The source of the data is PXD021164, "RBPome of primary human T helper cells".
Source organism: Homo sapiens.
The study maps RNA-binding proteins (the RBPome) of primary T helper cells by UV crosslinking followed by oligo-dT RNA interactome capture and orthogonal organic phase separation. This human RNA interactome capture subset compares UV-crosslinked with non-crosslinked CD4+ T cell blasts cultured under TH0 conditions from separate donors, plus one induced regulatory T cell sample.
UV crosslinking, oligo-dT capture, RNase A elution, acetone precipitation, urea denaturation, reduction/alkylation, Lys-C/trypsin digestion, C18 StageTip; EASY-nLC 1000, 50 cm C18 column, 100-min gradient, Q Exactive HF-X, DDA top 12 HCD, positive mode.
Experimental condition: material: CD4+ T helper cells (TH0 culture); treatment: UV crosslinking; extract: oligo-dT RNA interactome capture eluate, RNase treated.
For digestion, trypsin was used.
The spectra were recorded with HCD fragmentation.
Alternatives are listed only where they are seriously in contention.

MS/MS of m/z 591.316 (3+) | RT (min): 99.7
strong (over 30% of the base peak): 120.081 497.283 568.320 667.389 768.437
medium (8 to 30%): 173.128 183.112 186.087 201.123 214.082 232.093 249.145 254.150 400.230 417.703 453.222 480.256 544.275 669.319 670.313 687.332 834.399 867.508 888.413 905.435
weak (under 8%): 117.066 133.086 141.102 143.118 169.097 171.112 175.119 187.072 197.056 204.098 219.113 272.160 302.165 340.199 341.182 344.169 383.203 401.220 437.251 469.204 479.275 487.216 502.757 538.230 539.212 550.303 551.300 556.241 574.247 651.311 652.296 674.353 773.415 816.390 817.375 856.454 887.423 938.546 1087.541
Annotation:
497.283 → y5
568.320 → y6
120.081 → F immonium
768.437 → y8
667.389 → y7
249.145 → y5++
669.319 → b7-H2O
400.230 → y4
201.123 → internal SL
687.332 → b7
834.399 → b8
214.082 → b2-H2O
254.150 → internal AVT-H2O
173.128 → internal SL-CO
905.435 → b9
480.256 → y5-NH3
232.093 → b2
183.112 → internal SL-H2O
867.508 → y9
175.119 → y1
117.066 → a1
143.118 → internal AV-CO
938.546 → y10
204.098 → a2
556.241 → b6-H2O
487.216 → b5
816.390 → b8-H2O
272.160 → internal AVT
1087.541 → b11-H2O
887.423 → b9-H2O
574.247 → b6
171.112 → internal AV
219.113 → internal FA
141.102 → internal AP-CO
469.204 → b5-H2O
383.203 → y4-NH3
169.097 → internal AP
Call: [+57.0215]-SSGPTSLFAVTVAPPGAR - 35%